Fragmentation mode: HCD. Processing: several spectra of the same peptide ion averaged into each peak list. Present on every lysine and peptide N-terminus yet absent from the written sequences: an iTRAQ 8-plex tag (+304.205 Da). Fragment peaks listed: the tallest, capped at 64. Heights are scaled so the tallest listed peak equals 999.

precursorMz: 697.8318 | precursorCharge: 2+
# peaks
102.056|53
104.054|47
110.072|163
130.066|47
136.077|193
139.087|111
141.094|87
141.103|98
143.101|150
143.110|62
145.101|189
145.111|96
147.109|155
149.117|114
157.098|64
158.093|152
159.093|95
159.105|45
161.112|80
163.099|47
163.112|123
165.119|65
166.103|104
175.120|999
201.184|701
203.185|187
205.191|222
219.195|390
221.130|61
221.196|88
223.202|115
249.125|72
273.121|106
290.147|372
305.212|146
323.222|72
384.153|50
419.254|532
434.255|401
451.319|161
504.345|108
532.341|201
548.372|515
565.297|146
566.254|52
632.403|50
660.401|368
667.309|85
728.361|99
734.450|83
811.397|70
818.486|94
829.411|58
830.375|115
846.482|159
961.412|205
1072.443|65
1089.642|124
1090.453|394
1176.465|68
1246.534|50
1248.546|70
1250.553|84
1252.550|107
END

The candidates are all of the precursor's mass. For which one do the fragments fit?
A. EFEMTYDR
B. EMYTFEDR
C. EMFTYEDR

EMYTFEDR, choice B.

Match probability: 99%
Ion assignments:
m/z 175.120: y1
m/z 434.255: b1
m/z 290.147: y2
m/z 961.412: y7
m/z 136.077: Imm-Y
m/z 158.093: y1-NH3
m/z 305.212: cleaved tag
m/z 565.297: b2
m/z 830.375: y6
m/z 273.121: y2-NH3
m/z 728.361: b3
m/z 667.309: y5
m/z 811.397: b4-H2O
m/z 829.411: b4
m/z 102.056: Imm-E
m/z 566.254: y4
m/z 104.054: Imm-M